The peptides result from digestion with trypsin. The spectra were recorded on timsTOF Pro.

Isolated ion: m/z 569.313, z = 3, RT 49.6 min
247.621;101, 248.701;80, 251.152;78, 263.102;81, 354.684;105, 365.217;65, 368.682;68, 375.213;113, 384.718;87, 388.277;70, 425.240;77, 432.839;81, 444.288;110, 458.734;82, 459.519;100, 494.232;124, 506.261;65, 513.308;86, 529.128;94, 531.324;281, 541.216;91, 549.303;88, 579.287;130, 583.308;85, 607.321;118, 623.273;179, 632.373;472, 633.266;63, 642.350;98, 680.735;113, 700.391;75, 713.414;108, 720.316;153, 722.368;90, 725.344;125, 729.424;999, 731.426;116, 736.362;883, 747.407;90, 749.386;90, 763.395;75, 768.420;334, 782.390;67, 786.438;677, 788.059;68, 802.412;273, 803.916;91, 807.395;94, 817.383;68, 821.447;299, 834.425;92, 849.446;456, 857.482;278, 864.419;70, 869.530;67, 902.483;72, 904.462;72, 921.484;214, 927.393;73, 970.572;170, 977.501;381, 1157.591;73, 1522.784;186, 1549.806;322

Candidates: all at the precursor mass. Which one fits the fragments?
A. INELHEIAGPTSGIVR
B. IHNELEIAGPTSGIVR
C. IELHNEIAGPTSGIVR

B, sequence IHNELEIAGPTSGIVR.

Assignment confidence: 99%
Annotation:
247.621	b4++
251.152	b2
365.217	y7++
368.682	b6++
384.718	y8-H2O++
444.288	y4
494.232	b4
513.308	y5-H2O
531.324	y5
607.321	b5
632.373	y6
729.424	y7
736.362	b6
786.438	y8
821.447	a7
849.446	b7
857.482	y9
902.483	b8-H2O
970.572	y10
977.501	b9
1157.591	b11-H2O